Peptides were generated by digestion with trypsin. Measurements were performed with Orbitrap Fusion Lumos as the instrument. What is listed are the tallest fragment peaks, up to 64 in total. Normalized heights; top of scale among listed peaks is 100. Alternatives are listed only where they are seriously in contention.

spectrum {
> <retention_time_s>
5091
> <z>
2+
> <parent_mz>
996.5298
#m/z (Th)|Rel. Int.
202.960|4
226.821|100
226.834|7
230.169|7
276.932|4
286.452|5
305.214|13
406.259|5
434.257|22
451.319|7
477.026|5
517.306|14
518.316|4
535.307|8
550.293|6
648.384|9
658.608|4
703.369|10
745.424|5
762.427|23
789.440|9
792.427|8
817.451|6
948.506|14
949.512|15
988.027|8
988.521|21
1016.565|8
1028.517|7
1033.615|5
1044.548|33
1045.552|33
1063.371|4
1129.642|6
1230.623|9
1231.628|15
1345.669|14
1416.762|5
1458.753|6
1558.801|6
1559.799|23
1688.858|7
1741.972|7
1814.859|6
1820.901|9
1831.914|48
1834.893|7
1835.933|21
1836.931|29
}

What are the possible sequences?
[+304.2071]-ETLNWPMIGEQLTR (confident)

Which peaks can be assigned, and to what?
tag ion = 305.214, a1 = 406.259, b1 = 434.257, y4 = 517.306, b2 = 535.307, b3 = 648.384, y6 = 703.369, b4 = 762.427, b5 = 948.506, b5 isotope = 949.512, b6-17 = 1028.517, y9 = 1044.548, b6 = 1045.552, y10 = 1230.623, y13 = 1558.801

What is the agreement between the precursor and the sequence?
With a calculated m/z of 996.5308, the error comes to -1.0 ppm.

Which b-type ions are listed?
b1, b2, b3, b4, b5 and b6.